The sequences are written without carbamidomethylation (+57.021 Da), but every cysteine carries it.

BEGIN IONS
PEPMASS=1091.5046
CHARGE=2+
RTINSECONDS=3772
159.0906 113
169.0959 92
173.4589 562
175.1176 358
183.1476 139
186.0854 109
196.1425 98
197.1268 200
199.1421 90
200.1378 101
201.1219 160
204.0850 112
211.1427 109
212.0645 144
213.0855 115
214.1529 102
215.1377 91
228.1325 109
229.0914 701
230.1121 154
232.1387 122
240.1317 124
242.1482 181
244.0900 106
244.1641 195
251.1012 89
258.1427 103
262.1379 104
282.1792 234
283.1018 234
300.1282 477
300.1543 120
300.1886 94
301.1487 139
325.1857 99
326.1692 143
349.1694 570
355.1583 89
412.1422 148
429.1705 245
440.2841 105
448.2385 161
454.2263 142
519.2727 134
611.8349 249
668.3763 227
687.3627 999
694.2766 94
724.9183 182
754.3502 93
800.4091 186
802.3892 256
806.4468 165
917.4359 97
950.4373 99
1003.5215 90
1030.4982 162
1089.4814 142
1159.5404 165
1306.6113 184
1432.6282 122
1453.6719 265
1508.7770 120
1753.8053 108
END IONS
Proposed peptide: NNAETQAFFEEVDPAAVSDK
Estimated confidence: near certain, 99%
PTMs: none
Calculated mass: 2180.9862 Da
Bond coverage: 13 of 19
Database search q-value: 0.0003
Fragment assignments:
- 687.3627: y7
- 229.0914: b2
- 349.1694: y3
- 300.1282: b3
- 1453.6719: y13
- 802.3892: y8
- 429.1705: b4
- 283.1018: b3-NH3
- 1306.6113: y12
- 242.1482: int(AAV)
- 1159.5404: y11
- 1030.4982: y10
- 448.2385: y4
- 230.1121: int(TQ)
- 412.1422: b4-NH3
- 212.0645: b2-NH3
- 301.1487: int(TQA)
- 519.2727: y5
- 240.1317: int(PAA)
- 213.0855: int(DP)
- 186.0854: int(NA)
- 1753.8053: y16
- 262.1379: y2
- 258.1427: int(AVS)
- 754.3502: y14-NH3++
- 169.0959: int(PA)
- 355.1583: int(DPAA)

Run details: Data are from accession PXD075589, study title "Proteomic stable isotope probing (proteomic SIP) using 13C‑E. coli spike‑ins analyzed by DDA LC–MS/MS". Sample details: organism: mouse gut microbiome with Escherichia coli spike-in; material: feces peptides spiked with E. coli peptides; treatment: 13C-labeled E. coli peptide spike-in; dose: 50 atom% 13C. The digest was prepared with trypsin. Tandem mass spectra were obtained on Orbitrap Fusion by means of HCD fragmentation.